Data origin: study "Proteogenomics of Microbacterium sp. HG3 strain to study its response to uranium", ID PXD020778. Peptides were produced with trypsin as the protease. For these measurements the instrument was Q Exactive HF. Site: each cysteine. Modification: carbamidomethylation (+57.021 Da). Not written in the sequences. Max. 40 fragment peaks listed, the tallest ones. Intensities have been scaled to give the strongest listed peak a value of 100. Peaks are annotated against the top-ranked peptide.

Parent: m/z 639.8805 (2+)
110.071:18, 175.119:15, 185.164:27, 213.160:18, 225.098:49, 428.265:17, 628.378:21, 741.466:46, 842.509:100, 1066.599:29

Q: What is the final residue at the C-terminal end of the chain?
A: Arginine, i.e. R.

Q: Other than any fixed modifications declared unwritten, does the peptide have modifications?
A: No modification to report.

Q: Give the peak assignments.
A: {"110.07": "Imm-H", "175.12": "y1", "185.16": "a2", "213.16": "b2", "225.10": "internal SH", "428.27": "y4", "628.38": "y6", "741.47": "y7", "842.51": "y8", "1066.60": "y10"}

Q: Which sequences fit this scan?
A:
#1 LVSHTLSIGPVR (99%)

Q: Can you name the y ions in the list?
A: y1, y4, y6, y7, y8 and y10.

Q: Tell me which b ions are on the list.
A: b2.

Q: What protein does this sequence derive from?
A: Chorismate synthase (aroC, A0A147F2E5, Microbacterium testaceum), residues 161 to 172; the same sequence is also encoded elsewhere (other genes: 1).